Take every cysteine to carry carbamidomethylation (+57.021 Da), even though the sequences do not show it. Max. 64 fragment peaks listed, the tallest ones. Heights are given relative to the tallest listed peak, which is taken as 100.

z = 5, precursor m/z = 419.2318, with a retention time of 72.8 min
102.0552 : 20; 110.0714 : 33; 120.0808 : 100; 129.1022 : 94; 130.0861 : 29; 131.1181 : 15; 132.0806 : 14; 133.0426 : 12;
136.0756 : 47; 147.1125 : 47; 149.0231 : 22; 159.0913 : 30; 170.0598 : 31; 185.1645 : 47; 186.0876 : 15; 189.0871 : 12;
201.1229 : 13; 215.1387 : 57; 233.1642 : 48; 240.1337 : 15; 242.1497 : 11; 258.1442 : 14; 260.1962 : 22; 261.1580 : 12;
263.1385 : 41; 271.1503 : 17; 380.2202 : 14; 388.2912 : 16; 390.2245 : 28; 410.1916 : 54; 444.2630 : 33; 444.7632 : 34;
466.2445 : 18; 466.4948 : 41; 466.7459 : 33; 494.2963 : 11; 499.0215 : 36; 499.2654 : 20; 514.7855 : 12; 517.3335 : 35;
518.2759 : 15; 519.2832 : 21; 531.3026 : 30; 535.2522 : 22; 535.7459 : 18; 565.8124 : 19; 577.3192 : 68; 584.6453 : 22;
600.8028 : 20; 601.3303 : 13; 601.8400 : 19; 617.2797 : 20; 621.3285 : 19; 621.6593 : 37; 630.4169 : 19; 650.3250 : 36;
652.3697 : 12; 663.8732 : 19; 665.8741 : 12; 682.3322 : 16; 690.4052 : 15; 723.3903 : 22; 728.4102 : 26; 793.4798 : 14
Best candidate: VLQCHKPVHAEYLEKLK 99%
Elemental formula: C95H154N26O25S; Monoisotopic mass: 2091.1299 Da; Intensity explained: 30%; Cleavages seen: 10 of 16; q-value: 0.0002; Observed mass: 2091.123 Da; Residues the ladder does not order: V1-Q3, H5-K6, P7-V8, H9-E11
Fragment matches: 102.0552 imm. E, 110.0714 imm. H, 129.1022 y_1-H2O, 130.0861 y_1-NH3, 133.0426 imm. C(cam), 136.0756 imm. Y, 147.1125 y_1, 185.1645 a_2, 260.1962 y_2, 388.2912 y_3, 517.3335 y_4, 531.3026 y_13³⁺, 565.8124 y_9²⁺, 584.6453 y_14³⁺, 630.4169 y_5, 663.8732 y_11²⁺, 793.4798 y_6

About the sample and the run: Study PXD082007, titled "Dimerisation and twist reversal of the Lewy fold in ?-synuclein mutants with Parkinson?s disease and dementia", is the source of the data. The origin of the sample is Homo sapiens. Digestion of the proteins employed trypsin. How were the ions fragmented? By HCD.